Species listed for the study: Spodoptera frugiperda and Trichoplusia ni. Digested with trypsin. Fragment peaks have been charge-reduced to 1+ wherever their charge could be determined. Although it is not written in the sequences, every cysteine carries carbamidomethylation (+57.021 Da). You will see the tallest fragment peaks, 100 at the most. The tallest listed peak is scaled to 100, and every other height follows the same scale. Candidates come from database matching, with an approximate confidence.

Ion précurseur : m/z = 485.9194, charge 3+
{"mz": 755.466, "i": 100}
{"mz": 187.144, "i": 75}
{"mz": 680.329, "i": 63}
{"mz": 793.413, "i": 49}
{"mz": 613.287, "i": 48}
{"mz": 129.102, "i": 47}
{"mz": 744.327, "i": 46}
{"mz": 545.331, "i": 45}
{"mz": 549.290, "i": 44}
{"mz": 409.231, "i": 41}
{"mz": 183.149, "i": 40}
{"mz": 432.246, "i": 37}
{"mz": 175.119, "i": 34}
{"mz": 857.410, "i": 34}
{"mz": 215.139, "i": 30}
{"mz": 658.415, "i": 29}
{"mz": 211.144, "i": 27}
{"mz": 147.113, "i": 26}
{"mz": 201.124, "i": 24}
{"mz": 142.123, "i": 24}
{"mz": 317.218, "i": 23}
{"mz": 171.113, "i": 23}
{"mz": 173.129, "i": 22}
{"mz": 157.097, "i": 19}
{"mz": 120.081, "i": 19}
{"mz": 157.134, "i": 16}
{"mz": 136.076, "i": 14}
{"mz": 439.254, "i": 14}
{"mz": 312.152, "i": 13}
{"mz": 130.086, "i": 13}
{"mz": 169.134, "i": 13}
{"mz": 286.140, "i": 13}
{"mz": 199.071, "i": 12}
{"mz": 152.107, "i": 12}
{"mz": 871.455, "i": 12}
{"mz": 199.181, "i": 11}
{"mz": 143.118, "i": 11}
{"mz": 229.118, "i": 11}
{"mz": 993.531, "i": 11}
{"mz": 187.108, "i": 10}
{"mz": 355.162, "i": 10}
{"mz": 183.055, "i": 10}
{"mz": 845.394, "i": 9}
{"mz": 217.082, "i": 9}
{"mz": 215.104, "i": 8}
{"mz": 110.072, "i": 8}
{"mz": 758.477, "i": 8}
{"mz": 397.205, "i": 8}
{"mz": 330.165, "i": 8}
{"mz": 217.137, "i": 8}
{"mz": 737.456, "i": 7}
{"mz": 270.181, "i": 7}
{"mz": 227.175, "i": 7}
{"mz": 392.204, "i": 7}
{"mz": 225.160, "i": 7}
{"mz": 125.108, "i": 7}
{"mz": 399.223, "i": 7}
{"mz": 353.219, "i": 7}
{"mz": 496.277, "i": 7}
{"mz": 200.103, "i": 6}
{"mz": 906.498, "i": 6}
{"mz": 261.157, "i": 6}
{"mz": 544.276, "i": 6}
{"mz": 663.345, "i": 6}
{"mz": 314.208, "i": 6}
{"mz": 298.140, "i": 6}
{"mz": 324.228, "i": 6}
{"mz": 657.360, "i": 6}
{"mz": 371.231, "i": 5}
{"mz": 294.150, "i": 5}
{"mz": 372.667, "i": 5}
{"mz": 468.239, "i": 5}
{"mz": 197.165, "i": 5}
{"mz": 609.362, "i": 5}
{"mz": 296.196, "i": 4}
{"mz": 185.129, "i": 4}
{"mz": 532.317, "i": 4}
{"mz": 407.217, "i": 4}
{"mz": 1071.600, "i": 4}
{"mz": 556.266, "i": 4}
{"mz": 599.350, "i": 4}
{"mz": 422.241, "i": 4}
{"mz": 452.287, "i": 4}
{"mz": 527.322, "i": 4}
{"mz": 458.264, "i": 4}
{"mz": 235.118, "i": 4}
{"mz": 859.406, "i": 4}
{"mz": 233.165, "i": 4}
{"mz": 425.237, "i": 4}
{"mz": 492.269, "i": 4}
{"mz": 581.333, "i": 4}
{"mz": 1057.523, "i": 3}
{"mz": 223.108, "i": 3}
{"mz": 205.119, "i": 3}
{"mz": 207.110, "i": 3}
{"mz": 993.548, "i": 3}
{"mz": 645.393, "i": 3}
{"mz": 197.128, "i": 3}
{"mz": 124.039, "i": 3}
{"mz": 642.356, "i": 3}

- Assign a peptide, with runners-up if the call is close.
  LGVESIIMGM[+15.9949]PHR (confidence 99%)

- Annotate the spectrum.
  175.119 (y1) | 409.231 (y3) | 205.119 (y3++) | 556.266 (y4) | 613.287 (y5) | 744.327 (y6) | 372.667 (y6++) | 857.410 (y7) | 1057.523 (y9) | 171.113 (b2) | 270.181 (b3) | 399.223 (b4) | 392.204 (y3-NH3) | 492.269 (y4-CH4SO) | 549.290 (y5-CH4SO) | 680.329 (y6-CH4SO) | 793.413 (y7-CH4SO) | 906.498 (y8-CH4SO) | 993.531 (y9-CH4SO) | 581.333 (b6-H2O) | 143.118 (a2) | 371.231 (a4) | 110.072 (immonium H)

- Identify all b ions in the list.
  b2, b3 and b4.

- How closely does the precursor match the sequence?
  Referenced to the computed m/z of 485.9197, the error is -0.7 ppm.